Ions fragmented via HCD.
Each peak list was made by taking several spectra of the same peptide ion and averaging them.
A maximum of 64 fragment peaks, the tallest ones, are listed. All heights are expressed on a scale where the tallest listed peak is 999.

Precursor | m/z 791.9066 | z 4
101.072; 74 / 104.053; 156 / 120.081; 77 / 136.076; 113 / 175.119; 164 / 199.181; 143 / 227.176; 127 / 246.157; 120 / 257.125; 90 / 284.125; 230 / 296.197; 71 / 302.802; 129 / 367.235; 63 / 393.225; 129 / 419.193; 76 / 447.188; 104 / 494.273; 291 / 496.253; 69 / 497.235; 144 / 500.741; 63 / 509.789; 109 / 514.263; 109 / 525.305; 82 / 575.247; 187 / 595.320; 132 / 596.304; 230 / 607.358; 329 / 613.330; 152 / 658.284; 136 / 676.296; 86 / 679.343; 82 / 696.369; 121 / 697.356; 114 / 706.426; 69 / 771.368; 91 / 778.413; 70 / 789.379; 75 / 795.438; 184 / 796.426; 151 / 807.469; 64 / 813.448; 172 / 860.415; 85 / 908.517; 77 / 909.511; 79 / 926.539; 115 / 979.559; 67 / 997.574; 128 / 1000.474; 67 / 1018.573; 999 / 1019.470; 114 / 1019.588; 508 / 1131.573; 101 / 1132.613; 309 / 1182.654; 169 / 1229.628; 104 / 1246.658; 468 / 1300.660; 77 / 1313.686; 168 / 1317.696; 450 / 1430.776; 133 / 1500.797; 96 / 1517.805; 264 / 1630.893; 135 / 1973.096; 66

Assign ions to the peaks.
175.119: y(1)+ +R
246.157: y(2)+ +A
393.225: y(3)+ +F
494.273: y(4)+ +T
607.358: y(5)+ +L
706.426: y(6)+ +V
807.469: y(7)+ +T
1018.573: y(9)+ +PN
509.789: y(9)++
1132.613: y(10)+ +N
1246.658: y(11)+ +N
1317.696: y(12)+ +A
1430.776: y(13)+ +L
1517.805: y(14)+ +S
1630.893: y(15)+ +I
1973.096: y(19)+
257.125: b(3)+ +AGQ
1229.628: y(11)-NH3+
1300.660: y(12)-NH3+
1500.797: y(14)-NH3+
101.072: a(2)+
199.181: int. II-CO
227.176: int. II
284.125: int. PAD
447.188: int. PADY
525.305: int. PNTVL
575.247: int. PADYQ
676.296: int. PADYQT
104.053: imm(M)
120.081: imm(F)
136.076: imm(Y)
1019.588: y(9)+ 13C

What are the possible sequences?
1. AGQM(+15.99)PADYQTIASAIISLANNPNTVLTFAR: very strong, 99%

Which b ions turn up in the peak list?
b3.

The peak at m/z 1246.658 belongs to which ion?
mz=1246.658; ion=y(11)+; description=the last 11 residues (NNPNTVLTFAR), charge 1+

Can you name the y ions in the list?
y1, y2, y3, y4, y5, y6, y7, y9, y10, y11, y12, y13, y14, y15 and y19.